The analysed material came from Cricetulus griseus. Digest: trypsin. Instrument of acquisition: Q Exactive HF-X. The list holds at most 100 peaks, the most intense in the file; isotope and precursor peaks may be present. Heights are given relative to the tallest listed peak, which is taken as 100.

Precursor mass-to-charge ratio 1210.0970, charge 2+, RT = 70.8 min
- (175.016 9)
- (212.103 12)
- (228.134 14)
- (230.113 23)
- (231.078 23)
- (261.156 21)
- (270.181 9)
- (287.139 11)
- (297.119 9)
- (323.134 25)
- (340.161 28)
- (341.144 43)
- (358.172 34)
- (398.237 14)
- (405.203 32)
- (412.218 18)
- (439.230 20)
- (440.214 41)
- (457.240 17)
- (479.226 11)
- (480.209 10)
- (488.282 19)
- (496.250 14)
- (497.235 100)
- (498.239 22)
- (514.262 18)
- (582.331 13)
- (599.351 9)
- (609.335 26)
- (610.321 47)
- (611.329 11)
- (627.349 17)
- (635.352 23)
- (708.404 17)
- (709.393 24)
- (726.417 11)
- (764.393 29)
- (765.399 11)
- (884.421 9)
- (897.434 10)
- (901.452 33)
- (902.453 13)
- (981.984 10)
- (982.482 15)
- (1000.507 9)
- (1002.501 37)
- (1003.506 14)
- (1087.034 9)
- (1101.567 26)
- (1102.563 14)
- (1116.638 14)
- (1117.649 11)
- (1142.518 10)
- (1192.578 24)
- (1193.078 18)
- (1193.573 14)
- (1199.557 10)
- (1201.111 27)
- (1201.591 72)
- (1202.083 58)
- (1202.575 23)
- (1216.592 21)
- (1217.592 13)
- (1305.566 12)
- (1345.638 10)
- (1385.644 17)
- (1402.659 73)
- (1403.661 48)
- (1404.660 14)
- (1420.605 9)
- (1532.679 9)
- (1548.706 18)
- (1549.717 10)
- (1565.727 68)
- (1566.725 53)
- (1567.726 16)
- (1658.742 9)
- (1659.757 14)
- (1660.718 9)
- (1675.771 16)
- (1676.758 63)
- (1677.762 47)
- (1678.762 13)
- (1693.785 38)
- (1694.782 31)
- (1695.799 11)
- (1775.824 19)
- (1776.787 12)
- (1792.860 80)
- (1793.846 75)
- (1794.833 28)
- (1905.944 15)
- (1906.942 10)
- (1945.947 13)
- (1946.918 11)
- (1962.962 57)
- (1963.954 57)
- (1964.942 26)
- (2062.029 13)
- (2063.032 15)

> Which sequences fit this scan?
QTQVGIVQYGEN[Deamidated]VTHEFNLNK
Estimated confidence: very strong

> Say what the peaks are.
b2-H2O 212.10
internal QV 228.13
b2 230.11
y2 261.16
internal VGI 270.18
b3-H2O 340.16
b3-NH3 341.14
b3 358.17
internal QVGI 398.24
b4-H2O 439.23
b4-NH3 440.21
b4 457.24
y4 488.28
b5-H2O 496.25
b5-NH3 497.24
b5-NH3 M+1 498.24
b5 514.26
a6 599.35
b6-H2O 609.34
b6-NH3 610.32
b6-NH3 M+1 611.33
b6 627.35
y5 635.35
b7-H2O 708.40
b7-NH3 709.39
b7 726.42
y6 764.39
y6 M+1 765.40
y7-NH3 884.42
y7 901.45
y7 M+1 902.45
y17(2+) 981.98
y17(2+) M+1 982.48
b9-NH3 1000.51
y8 1002.50
y8 M+1 1003.51
y19-NH3(2+) 1087.03
y9 1101.57
y9 M+1 1102.56
y10-NH3 1199.56
p-NH3(2+) 1201.59
p-NH3(2+) M+1 1202.08
p-NH3(2+) M+2 1202.58
y10 1216.59
y10 M+1 1217.59
y11 1345.64
y12-NH3 1385.64
y12 1402.66
y12 M+1 1403.66
y12 M+2 1404.66
y13-NH3 1548.71
y13-NH3 M+1 1549.72
y13 1565.73
y13 M+1 1566.73
y13 M+2 1567.73
y14-H2O 1675.77
y14-NH3 1676.76
y14-NH3 M+1 1677.76
y14-NH3 M+2 1678.76
y14 1693.79
y14 M+1 1694.78
y14 M+2 1695.80
y15-NH3 1775.82
y15 1792.86
y16 1905.94
y16 M+1 1906.94
y17-NH3 1945.95
y17 1962.96
y17 M+1 1963.95
y17 M+2 1964.94
y18 2062.03
y18 M+1 2063.03